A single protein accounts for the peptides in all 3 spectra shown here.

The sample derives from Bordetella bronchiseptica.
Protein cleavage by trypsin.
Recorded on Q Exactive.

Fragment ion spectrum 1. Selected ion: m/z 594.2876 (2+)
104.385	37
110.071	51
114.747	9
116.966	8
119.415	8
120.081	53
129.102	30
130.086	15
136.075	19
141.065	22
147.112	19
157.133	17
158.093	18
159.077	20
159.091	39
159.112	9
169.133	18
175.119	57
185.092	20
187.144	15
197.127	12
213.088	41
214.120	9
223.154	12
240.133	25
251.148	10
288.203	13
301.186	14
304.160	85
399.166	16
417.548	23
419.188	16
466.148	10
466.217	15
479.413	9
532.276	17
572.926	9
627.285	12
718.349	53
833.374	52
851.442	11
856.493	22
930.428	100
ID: ASVPDWLDER
Confidence in the match: high
Ions assigned:
104.385	37 [unknown]
110.071	51 [unknown]
114.747	9 [unknown]
116.966	8 [unknown]
119.415	8 [unknown]
120.081	53 [unknown]
129.102	30 [unknown]
130.086	15 [unknown]
136.075	19 [unknown]
141.065	22 [b_2-18]
147.112	19 [unknown]
157.133	17 [unknown]
158.093	18 [y_1-17]
159.077	20 [b_2]
159.091	39 [Imm-W]
159.112	9 [unknown]
169.133	18 [int(VP-28)]
175.119	57 [y_1]
185.092	20 [int(PD-28)]
187.144	15 [unknown]
197.127	12 [int(VP)]
213.088	41 [int(PD)]
214.120	9 [unknown]
223.154	12 [unknown]
240.133	25 [b_3-18]
251.148	10 [unknown]
288.203	13 [unknown]
301.186	14 [unknown]
304.160	85 [y_2]
399.166	16 [int(PDW)]
417.548	23 [unknown]
419.188	16 [y_3]
466.148	10 [unknown]
466.217	15 [unknown]
479.413	9 [unknown]
532.276	17 [y_4]
572.926	9 [unknown]
627.285	12 [unknown]
718.349	53 [y_5]
833.374	52 [y_6]
851.442	11 [unknown]
856.493	22 [unknown]
930.428	100 [y_7]

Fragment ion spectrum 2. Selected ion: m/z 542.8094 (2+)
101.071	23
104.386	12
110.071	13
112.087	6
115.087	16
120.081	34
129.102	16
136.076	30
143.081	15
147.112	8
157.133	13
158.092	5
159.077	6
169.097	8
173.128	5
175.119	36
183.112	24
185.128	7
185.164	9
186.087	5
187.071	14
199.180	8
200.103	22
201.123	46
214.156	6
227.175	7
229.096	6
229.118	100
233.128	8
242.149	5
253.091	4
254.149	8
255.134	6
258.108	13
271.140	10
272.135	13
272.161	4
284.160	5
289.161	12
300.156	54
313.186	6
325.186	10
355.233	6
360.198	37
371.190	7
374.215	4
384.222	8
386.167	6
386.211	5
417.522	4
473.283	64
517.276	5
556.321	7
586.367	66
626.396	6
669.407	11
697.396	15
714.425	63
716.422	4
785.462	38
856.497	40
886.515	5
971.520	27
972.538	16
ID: LDAAQLLANR
Confidence in the match: high
Ions assigned:
101.071	23 [Imm-Q]
104.386	12 [unknown]
110.071	13 [unknown]
112.087	6 [Imm-R-17]
115.087	16 [int(AA-28)]
120.081	34 [unknown]
129.102	16 [unknown]
136.076	30 [unknown]
143.081	15 [int(AA)]
147.112	8 [unknown]
157.133	13 [int(LA-28)]
158.092	5 [y_1-17]
159.077	6 [int(DA-28)]
169.097	8 [unknown]
173.128	5 [unknown]
175.119	36 [y_1]
183.112	24 [unknown]
185.128	7 [int(LA)]
185.164	9 [unknown]
186.087	5 [int(AN)]
187.071	14 [int(DA)]
199.180	8 [int(LL-28)]
200.103	22 [int(AQ)]
201.123	46 [a_2]
214.156	6 [int(QL-28)]
227.175	7 [int(LL)]
229.096	6 [unknown]
229.118	100 [b_2]
233.128	8 [unknown]
242.149	5 [int(QL)]
253.091	4 [unknown]
254.149	8 [unknown]
255.134	6 [unknown]
258.108	13 [int(DAA)]
271.140	10 [int(AAQ)]
272.135	13 [y_2-17]
272.161	4 [a_3]
284.160	5 [unknown]
289.161	12 [y_2]
300.156	54 [b_3]
313.186	6 [int(AQL)]
325.186	10 [unknown]
355.233	6 [int(QLL)]
360.198	37 [y_3]
371.190	7 [b_4]
374.215	4 [unknown]
384.222	8 [int(AAQL)]
386.167	6 [int(DAAQ)]
386.211	5 [unknown]
417.522	4 [unknown]
473.283	64 [y_4]
517.276	5 [unknown]
556.321	7 [unknown]
586.367	66 [y_5]
626.396	6 [unknown]
669.407	11 [unknown]
697.396	15 [y_6-17]
714.425	63 [y_6]
716.422	4 [unknown]
785.462	38 [y_7]
856.497	40 [y_8]
886.515	5 [unknown]
971.520	27 [y_9]
972.538	16 [unknown]

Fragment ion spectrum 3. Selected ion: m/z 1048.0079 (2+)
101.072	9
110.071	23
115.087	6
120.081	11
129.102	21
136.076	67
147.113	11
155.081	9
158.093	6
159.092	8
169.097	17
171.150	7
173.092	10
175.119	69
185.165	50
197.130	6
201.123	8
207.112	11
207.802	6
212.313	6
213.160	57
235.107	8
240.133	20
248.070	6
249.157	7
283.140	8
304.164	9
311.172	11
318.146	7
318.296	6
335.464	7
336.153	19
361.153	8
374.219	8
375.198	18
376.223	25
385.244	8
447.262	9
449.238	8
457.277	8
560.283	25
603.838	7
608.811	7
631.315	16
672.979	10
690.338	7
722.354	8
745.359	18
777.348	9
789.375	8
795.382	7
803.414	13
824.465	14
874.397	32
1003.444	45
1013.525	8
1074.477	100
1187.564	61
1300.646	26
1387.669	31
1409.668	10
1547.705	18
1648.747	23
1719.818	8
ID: LVYATC(cam)SLLAEENAGQAER
Confidence in the match: high
Ions assigned:
101.072	9 [Imm-Q]
110.071	23 [unknown]
115.087	6 [unknown]
120.081	11 [unknown]
129.102	21 [unknown]
136.076	67 [Imm-Y]
147.113	11 [unknown]
155.081	9 [int(AT-18)]
158.093	6 [y_1-17]
159.092	8 [unknown]
169.097	17 [unknown]
171.150	7 [unknown]
173.092	10 [int(AT)]
175.119	69 [y_1]
185.165	50 [a_2]
197.130	6 [unknown]
201.123	8 [int(SL)]
207.112	11 [int(YA-28)]
207.802	6 [unknown]
212.313	6 [unknown]
213.160	57 [b_2]
235.107	8 [int(YA)]
240.133	20 [unknown]
248.070	6 [int(C(cam)S)]
249.157	7 [unknown]
283.140	8 [unknown]
304.164	9 [y_2]
311.172	11 [unknown]
318.146	7 [int(YAT-18)]
318.296	6 [unknown]
335.464	7 [unknown]
336.153	19 [int(YAT)]
361.153	8 [int(C(cam)SL)]
374.219	8 [unknown]
375.198	18 [y_3]
376.223	25 [b_3]
385.244	8 [int(SLLA)]
447.262	9 [b_4]
449.238	8 [unknown]
457.277	8 [unknown]
560.283	25 [y_5]
603.838	7 [unknown]
608.811	7 [unknown]
631.315	16 [y_6]
672.979	10 [unknown]
690.338	7 [b_6-18]
722.354	8 [unknown]
745.359	18 [y_7]
777.348	9 [b_7-18]
789.375	8 [unknown]
795.382	7 [b_7]
803.414	13 [unknown]
824.465	14 [unknown]
874.397	32 [y_8]
1003.444	45 [y_9]
1013.525	8 [unknown]
1074.477	100 [y_10]
1187.564	61 [y_11]
1300.646	26 [y_12]
1387.669	31 [y_13]
1409.668	10 [unknown]
1547.705	18 [y_14]
1648.747	23 [y_15]
1719.818	8 [y_16]

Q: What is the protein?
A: SAM-dependent MTase RsmB/NOP-type domain-containing protein (BB2175, A0A0H3LRY7).

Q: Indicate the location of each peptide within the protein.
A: ASVPDWLDER (106-115), LVYATCSLLAEENAGQAER (337-355), LDAAQLLANR (366-375).

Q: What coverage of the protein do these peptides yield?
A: A total of 39 of 433 residues (9%).